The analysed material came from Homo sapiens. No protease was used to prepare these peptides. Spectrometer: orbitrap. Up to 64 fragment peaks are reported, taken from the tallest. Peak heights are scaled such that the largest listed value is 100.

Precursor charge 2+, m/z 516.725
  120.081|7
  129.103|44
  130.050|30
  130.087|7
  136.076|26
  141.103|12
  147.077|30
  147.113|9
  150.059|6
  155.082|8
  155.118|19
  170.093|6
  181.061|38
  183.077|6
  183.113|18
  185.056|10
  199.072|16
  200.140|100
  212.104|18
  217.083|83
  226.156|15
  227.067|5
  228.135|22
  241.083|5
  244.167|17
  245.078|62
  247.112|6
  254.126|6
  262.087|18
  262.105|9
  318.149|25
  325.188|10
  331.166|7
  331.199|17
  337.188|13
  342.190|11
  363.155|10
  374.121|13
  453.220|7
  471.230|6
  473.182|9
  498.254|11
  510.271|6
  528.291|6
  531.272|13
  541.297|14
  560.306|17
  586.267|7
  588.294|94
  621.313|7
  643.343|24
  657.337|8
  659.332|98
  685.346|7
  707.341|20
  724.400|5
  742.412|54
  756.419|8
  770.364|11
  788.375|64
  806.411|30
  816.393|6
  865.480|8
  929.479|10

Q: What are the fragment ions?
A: y1 at 150.059, a2 at 217.083, b2-18 at 227.067, b2 at 245.078, y3 at 318.149, int AGGR at 342.190, b3 at 374.121, y5 at 531.272, y6 at 588.294, y7 at 659.332, y8-18 at 770.364, y8 at 788.375

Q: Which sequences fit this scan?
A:
1. DEEAGGRPAM [near certain, 99%]

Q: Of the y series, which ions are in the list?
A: y1, y3, y5, y6, y7 and y8.